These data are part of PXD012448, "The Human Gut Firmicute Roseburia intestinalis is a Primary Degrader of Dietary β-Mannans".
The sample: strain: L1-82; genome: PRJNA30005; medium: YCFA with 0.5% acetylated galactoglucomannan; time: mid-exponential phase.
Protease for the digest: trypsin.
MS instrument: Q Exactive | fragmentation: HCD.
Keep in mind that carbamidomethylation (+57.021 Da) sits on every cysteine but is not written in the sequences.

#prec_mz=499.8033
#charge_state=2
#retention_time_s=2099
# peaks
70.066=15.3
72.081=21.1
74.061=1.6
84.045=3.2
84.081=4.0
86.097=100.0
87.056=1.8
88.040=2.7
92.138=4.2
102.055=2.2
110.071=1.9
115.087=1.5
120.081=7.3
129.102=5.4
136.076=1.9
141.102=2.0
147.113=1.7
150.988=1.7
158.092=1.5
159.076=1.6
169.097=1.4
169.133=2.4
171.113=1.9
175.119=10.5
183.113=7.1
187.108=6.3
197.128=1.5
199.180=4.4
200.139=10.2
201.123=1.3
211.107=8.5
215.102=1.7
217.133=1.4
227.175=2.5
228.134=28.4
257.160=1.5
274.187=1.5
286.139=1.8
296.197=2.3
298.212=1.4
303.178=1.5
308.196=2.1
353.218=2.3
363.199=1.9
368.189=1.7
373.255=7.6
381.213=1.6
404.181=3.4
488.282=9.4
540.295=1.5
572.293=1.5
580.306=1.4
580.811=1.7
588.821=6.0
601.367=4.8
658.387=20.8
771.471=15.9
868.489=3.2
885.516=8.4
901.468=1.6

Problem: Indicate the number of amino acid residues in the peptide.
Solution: 9 residues long.

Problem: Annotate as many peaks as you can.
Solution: 72.081 is imm. V, 86.097 is imm. L/I, 87.056 is imm. N, 88.040 is imm. D, 158.092 is y1-NH3, 171.113 is int LG, 175.119 is y1, 187.108 is int DV-CO, 200.139 is a2, 211.107 is b2-NH3, 215.102 is int DV, 228.134 is b2, 257.160 is y2-NH3, 274.187 is y2, 286.139 is int GLD, 373.255 is y3, 381.213 is b4-NH3, 488.282 is y4, 601.367 is y5, 658.387 is y6, 771.471 is y7, 868.489 is y8-NH3, 885.516 is y8

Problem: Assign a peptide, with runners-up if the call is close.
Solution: INLGLDVVR - secure, 99%